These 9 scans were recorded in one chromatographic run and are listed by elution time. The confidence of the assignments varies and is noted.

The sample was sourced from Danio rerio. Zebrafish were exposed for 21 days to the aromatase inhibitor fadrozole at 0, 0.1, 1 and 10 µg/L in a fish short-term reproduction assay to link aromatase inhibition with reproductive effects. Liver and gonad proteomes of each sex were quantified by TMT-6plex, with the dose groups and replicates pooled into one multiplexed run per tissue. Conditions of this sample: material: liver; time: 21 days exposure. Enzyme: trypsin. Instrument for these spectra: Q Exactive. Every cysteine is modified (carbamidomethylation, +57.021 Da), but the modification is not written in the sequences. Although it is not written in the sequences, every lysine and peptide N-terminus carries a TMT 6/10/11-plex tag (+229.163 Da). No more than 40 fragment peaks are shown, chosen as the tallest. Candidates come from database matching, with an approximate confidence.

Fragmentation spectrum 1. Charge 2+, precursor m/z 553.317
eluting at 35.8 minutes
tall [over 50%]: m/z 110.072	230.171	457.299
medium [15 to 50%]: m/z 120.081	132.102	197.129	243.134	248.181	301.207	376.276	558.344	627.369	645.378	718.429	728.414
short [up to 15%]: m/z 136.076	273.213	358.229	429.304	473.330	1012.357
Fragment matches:
y1 +L 132.102
b1 +A 301.207
b2 +G 358.229
b3 +V 457.299
b4 +T 558.344
b5 +S 645.378
y2-18 243.134
b5-18 627.369
b6-18 728.414
a1 273.213
a3 429.304
cleaved tag 230.171
Match: AGVTSTVEL
Est. probability: 0.99
Runners-up: none close

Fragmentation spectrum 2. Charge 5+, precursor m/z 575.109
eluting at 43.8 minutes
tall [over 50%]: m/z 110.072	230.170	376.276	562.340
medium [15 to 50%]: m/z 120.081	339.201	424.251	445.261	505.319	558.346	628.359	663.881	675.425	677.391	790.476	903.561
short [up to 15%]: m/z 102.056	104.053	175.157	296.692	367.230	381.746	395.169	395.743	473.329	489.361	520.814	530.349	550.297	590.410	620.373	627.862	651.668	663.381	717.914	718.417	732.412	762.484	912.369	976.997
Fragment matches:
y1 +K 376.276
y2 +E 505.319
y3 +G 562.340
y4 +L 675.425
b1 +H 367.230
b2 +G 424.251
b4 +PV 620.373
b5 +G 677.391
b5^2 339.201
b6 +L 790.476
b6^2 395.743
b7 +I 903.561
b8^2 +H 520.814
b10^2 +VD 627.862
b11^2 +A 663.381
b14^3 +HAD 550.297
a6 762.484
int. DAHA 395.169
immonium E 102.056
immonium M 104.053
immonium H 110.072
cleaved tag 230.170
b10^2 M+1 628.359
b11^2 M+1 663.881
Match: HGPVGLIHVDAHADTSDMILGEK selected as M+1
Est. probability: 0.99
Runners-up: none close

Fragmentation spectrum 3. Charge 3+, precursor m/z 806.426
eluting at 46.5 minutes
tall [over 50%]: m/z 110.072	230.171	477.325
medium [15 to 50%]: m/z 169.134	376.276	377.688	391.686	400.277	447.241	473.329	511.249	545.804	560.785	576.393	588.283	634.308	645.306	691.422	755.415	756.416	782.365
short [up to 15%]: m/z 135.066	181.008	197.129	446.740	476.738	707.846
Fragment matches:
y1 +K 376.276
y2 +T 477.325
y3 +V 576.393
y4 +D 691.422
b3 +QDN(+0.98) 588.283
b4 +G 645.306
b5 +H 782.365
b5^2 391.686
b7^2 +LG 476.738
b10^2 +SVE 634.308
b11^2 +F 707.846
b8-18^2 511.249
b9-18^2 560.785
immonium H 110.072
cleaved tag 230.171
Match: QDN(+0.98)GHLGSVEFIQADVTK
Est. probability: 0.90
Runners-up: Q(+0.98)DNGHLGSVEFIQADVTK 0.05
These differ only in where the modification sits.

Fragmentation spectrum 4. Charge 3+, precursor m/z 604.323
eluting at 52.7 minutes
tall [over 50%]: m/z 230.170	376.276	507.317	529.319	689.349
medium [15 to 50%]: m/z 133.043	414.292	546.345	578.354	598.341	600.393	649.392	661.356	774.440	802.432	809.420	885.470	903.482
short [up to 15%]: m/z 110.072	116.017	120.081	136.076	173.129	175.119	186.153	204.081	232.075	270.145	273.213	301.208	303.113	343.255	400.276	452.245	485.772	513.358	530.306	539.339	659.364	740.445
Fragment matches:
y1 +K 376.276
y2 +M 507.317
y3 +A 578.354
y4 +A 649.392
y5 +C 809.420
b1 +L 343.255
b2 +A 414.292
b3 +D 529.319
b4 +C 689.349
b5 +I 802.432
b6 +T 903.482
b6-18 885.470
a4 661.356
a5 774.440
int. CA-28 204.081
int. CA 232.075
int. CAA 303.113
immonium C(cam) 133.043
cleaved tag 230.170
Match: LADCITVCAAMK
Est. probability: 0.99
Runners-up: none close

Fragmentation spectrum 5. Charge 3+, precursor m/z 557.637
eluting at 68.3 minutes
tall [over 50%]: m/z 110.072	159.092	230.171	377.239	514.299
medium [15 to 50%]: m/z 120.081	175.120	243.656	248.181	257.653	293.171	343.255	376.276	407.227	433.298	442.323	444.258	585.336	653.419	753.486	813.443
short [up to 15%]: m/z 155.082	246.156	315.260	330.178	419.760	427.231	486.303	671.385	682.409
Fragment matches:
y1 +R 175.120
y2 +A 246.156
y4 +PT 444.258
y6 +IN 671.385
b1 +F 377.239
b2 +H 514.299
b2^2 257.653
b3 +A 585.336
b3^2 293.171
b5 +LD 813.443
b5^2 407.227
y3-17 330.178
y4-17 427.231
a2 486.303
immonium H 110.072
immonium F 120.081
immonium W 159.092
cleaved tag 230.171
Match: FHALDWINPTAR selected as M+1
Est. probability: 0.99
Runners-up: none close

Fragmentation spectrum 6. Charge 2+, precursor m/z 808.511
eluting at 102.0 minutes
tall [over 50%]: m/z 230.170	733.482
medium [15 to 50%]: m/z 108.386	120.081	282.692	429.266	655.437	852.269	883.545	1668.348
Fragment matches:
y4 733.482
b2 +AQ 429.266
b4 +LI 655.437
b6 +LD 883.545
immonium F 120.081
cleaved tag 230.170
Match: AQLILDPIFK
Est. probability: 0.70
Runners-up: none close

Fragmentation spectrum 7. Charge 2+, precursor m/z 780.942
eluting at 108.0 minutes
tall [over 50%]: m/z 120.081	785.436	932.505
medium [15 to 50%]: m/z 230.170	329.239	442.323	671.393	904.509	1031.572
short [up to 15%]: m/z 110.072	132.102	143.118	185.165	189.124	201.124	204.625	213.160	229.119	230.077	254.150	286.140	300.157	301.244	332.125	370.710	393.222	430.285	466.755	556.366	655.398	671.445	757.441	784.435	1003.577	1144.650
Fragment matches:
y1 +L 132.102
y2 +G 189.124
b1 +V 329.239
b2 +I 442.323
b3 +N 556.366
b4 +D 671.393
b5 +N 785.436
b6 +F 932.505
b7 +V 1031.572
b8 +I 1144.650
y3-18 300.157
a1 301.244
a5 757.441
a6 904.509
a7 1003.577
int. VI-28 185.165
int. VE-28 201.124
int. VI 213.160
int. VE 229.119
int. ND 230.077
int. VEG 286.140
immonium F 120.081
cleaved tag 230.170
Match: VINDNFVIVEGL
Est. probability: 0.99
Runners-up: none close

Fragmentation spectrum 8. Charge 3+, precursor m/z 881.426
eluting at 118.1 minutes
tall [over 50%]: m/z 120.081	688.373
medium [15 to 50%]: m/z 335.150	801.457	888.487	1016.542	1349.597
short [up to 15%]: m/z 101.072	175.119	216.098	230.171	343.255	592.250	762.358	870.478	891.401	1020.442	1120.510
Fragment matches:
y1 +R 175.119
y2 +C 335.150
y4 +QE 592.250
y6 +AV 762.358
y7 +E 891.401
y8 +E 1020.442
y11 +TEV 1349.597
b1 +L 343.255
b4 +ETD 688.373
b5 +L 801.457
b6 +S 888.487
b7 +Q 1016.542
b6-18 870.478
int. SQ 216.098
immonium Q 101.072
immonium F 120.081
cleaved tag 230.171
Match: LETDLSQFQTEVEEAVQECR selected as M+2
Est. probability: 0.99
Runners-up: none close

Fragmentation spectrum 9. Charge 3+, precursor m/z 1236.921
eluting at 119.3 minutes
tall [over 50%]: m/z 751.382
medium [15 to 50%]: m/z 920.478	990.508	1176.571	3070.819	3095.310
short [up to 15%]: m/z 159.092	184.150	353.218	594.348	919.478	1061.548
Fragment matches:
b5 751.382
b7 +PA 919.478
b8 +A 990.508
b9 +A 1061.548
b10 +D 1176.571
int. PVGV 353.218
immonium W 159.092
Match: GTSFEPAAADGGSSTSEEVSPSAPVGVSEWLEQTL
Est. probability: 0.60
Runners-up: none close